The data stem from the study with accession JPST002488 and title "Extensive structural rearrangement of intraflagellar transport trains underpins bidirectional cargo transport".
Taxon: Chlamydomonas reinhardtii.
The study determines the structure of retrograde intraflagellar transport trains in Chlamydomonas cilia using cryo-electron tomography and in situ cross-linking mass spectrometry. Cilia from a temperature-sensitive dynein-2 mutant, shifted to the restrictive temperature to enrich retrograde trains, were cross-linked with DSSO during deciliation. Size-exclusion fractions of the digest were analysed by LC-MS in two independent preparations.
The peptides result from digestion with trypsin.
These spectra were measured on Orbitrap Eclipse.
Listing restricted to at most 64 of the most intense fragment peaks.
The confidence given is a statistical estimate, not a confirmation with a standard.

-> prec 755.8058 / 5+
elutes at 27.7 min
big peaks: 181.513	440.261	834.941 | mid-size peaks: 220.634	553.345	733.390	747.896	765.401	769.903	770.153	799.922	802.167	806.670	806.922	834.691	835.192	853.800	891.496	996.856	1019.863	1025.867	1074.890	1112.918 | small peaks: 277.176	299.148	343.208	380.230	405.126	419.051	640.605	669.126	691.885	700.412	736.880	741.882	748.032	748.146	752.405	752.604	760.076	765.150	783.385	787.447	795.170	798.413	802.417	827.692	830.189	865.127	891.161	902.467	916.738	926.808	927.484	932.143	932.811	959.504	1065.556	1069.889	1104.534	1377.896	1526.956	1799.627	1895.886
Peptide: LPAPPASPKPLTPDLGPGFHRPASGVLSDDSFLPPAR 0.60
Observed mass: 3773.993 Da
Fragment ions: 440.261 (y4) | 220.634 (y4^2) | 553.345 (y5) | 1025.867 (b31^3) | 891.496 (b27^3 M+1) | 996.856 (b30^3) | 1074.890 (b32^3) | 700.412 (y6) | 752.604 (prec-NH3^5 M+1) | 277.176 (y5^2) | 752.405 (prec-NH3^5) | 1104.534 (y10) | 343.208 (y3) | 902.467 (y8) | 787.447 (y7) | 798.413 (y23^3) | 891.161 (b27^3) | 691.885 (b14^2) | 405.126 (int SDDS)